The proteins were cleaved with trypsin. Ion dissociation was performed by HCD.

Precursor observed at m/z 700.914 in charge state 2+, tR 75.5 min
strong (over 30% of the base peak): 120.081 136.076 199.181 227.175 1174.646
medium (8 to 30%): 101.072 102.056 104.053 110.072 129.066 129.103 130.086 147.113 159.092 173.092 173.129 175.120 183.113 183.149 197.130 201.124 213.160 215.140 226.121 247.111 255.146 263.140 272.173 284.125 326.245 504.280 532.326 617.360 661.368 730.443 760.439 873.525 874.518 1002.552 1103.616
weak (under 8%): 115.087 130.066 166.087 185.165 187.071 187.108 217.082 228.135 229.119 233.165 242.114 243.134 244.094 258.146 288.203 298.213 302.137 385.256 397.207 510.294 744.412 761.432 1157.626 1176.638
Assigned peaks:
102.056,E immonium
120.081,F immonium
173.092,AT internal
175.120,y1
185.165,IV-CO internal
199.181,a2
201.124,VE-CO internal
213.160,IV internal
215.140,EI-CO internal
227.175,b2
229.119,VE internal
243.134,EI internal
255.146,y2-NH3
272.173,y2
284.125,ATE-H2O internal
298.213,b3
302.137,ATE internal
385.256,y3
510.294,b5-H2O
532.326,y4
661.368,y5
760.439,y6
873.525,y7
1002.552,y8
1103.616,y9
1157.626,y10-NH3
1174.646,y10
Best hit: LIATEIVEFLPR
Conf.: near certain
Theoretical neutral mass: 1399.8075 Da
Explained intensity: 57%
Cleavages seen: 10 of 11
Measured neutral mass: 1399.813 Da
Order not fixed by the main ion series: none